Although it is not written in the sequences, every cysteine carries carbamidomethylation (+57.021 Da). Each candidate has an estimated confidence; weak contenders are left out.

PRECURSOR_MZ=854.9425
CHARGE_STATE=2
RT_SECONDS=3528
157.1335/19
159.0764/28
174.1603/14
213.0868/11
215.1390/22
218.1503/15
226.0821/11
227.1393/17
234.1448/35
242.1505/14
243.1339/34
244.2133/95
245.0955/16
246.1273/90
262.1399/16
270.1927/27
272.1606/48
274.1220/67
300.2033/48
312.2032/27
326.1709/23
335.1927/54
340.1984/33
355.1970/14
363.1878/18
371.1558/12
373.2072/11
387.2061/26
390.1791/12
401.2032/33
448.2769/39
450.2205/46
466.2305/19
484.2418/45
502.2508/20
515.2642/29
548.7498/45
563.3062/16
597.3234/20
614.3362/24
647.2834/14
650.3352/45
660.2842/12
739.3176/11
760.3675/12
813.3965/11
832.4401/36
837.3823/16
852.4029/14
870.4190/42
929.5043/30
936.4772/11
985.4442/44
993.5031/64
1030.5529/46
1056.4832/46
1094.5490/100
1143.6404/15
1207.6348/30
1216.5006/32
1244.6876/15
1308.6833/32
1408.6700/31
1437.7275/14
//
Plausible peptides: {"SAIETITGNM(+15.99)NIITSK": "confident"}
Modifications: oxidation on M10; Molecular formula: C71H125N19O27S; Intensity explained: 38%; Bonds covered: 10 of 15; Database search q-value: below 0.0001; Organism: Entamoeba histolytica; Observed mass: 1707.870 Da; Stretches of unproven order: S1-A2, N9-I12, S15-K16
Ion assignments:
m/z 159.08: b2
m/z 234.14: y2
m/z 272.16: b3
m/z 335.19: y3
m/z 373.21: a4
m/z 401.20: b4
m/z 448.28: y4
m/z 484.24: b5-H2O
m/z 502.25: b5
m/z 597.32: b6-H2O
m/z 870.42: b9-NH3
m/z 929.50: y9-CH4SO
m/z 936.48: y8
m/z 993.50: y9
m/z 1030.55: y10-CH4SO
m/z 1094.55: y10
m/z 1143.64: y11-CH4SO
m/z 1207.63: y11
m/z 1244.69: y12-CH4SO
m/z 1308.68: y12
m/z 1437.73: y13

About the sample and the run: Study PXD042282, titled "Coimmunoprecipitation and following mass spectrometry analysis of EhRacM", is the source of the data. Source organism: Entamoeba histolytica HM-1:IMSS. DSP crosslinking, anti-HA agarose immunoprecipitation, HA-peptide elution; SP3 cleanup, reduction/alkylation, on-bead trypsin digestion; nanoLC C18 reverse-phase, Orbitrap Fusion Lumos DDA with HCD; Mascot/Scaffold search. Sample conditions: strain: HM-1:IMSS; material: trophozoites; genotype: HA-EhRacM overexpression; treatment: DSP crosslinking; medium: BIS medium; extract: anti-HA co-immunoprecipitation eluate. The protein sample was treated with trypsin for digestion. Run on Orbitrap Fusion Lumos.